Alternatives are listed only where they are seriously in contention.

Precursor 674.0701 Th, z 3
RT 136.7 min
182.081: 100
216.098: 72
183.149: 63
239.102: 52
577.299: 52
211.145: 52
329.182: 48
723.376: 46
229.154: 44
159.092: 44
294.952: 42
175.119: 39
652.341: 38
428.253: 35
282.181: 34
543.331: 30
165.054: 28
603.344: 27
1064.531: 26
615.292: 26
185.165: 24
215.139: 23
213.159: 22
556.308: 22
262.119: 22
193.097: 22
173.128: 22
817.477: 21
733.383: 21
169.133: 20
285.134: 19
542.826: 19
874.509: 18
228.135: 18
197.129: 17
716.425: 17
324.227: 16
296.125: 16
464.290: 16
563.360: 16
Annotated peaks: y(1) = 182.081, b(2) = 216.098, y(2) = 239.102, internal PLA = 282.181, y(3) = 296.125, internal LLP = 324.227, b(3) = 329.182, b(4) = 428.253, internal PVGPL = 464.290, b(5) = 556.308, y(6) = 577.299
Sequence: SQLVQPVGPLVVLLPLAGGY
Est. probability: 90%
Other candidates: none found
Modifications: none; Formula: C96H158N22O25; Monoisotopic mass: 2019.1768 Da; Error: +5.7 ppm; Intensity explained: 36%; Bond coverage: 8 of 19; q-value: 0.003; Source protein: Proprotein convertase subtilisin/kexin type 9 (PCSK9, Q8NBP7); Species: Homo sapiens; Observed mass: 2019.188 Da; Residues whose order the peaks leave open: S1-Q2, P6-L14, P15-A17

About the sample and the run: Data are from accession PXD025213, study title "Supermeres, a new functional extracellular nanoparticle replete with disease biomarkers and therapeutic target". Sample: Homo sapiens. Ultracentrifugation and iodixanol gradient isolation, RIPA lysis, SDS-PAGE gel run-in, in-gel trypsin digestion, C18 nanoLC 180 min gradient, Q Exactive Plus data-dependent MS/MS. Protease used: trypsin. Mass spectrometer Q Exactive Plus, fragmentation HCD.